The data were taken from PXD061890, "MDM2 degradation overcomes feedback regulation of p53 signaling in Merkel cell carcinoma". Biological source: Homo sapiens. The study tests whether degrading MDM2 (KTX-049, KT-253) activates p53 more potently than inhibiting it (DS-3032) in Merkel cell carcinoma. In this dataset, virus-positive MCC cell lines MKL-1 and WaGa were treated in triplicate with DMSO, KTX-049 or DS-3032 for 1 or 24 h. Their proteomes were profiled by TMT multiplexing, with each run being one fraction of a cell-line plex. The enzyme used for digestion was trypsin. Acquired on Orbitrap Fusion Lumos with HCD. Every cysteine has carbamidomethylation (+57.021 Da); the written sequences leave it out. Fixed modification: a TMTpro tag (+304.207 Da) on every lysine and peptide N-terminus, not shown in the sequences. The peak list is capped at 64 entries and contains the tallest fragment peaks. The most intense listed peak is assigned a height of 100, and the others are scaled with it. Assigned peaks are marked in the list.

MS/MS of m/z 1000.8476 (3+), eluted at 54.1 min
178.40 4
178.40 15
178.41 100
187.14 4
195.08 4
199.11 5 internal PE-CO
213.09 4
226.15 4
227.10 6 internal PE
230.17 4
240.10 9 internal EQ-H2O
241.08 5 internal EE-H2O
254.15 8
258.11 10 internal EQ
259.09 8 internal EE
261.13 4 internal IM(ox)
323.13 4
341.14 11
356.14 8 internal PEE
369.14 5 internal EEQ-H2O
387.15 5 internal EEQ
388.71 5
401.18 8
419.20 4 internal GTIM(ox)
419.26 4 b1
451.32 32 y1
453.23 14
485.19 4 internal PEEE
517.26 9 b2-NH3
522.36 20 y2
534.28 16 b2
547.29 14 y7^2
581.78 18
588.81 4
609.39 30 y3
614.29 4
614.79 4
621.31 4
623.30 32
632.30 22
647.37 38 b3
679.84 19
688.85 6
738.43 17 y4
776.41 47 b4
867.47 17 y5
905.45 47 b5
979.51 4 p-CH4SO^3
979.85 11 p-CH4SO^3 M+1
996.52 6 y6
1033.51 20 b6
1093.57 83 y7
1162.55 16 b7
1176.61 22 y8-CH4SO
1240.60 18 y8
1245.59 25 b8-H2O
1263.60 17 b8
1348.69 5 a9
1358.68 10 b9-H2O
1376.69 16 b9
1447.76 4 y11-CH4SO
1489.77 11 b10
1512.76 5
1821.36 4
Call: NDIEEQETLLGTIM(ox)PEEESAK, almost certain, 99%
PTMs: oxidation on M14
Calculated monoisotopic mass: 2999.5142 Da
Mass error: +2.3 ppm
Intensity explained: 67%
Taxon: Homo sapiens
Precursor neutral mass: 2999.521 Da